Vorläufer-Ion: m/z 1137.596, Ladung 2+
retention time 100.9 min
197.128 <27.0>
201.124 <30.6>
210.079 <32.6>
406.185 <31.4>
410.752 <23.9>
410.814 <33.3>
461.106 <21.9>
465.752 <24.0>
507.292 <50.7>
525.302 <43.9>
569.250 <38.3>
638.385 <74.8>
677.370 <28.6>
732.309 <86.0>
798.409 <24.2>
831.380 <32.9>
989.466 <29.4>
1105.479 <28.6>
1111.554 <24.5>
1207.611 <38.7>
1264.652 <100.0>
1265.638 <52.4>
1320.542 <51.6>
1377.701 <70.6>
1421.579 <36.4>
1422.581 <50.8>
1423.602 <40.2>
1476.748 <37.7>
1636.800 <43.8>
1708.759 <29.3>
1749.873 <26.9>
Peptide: [Delta:H(2)C(2)]-LGITNLC[Carbamidomethyl]VIGGDGSLTGANLFR [0.40]; else other [0.60]
Measured neutral mass: 2273.177 Da
Assignments: y6 = 677.370, y12 = 1207.611, y13 = 1264.652, y14 = 1377.701, y16 = 1636.800, y17 = 1749.873, b2 = 197.128, b5 = 525.302, b6 = 638.385, b7 = 798.409, b5-18 = 507.292, internal SL = 201.124

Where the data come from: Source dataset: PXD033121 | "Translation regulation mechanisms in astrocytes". Sampled organism(s): Mus musculus. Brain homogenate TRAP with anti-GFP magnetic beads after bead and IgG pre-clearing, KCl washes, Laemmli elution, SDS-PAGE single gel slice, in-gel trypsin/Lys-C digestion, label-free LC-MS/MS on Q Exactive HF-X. Enzyme used for proteolysis: trypsin. The method of fragmentation was HCD.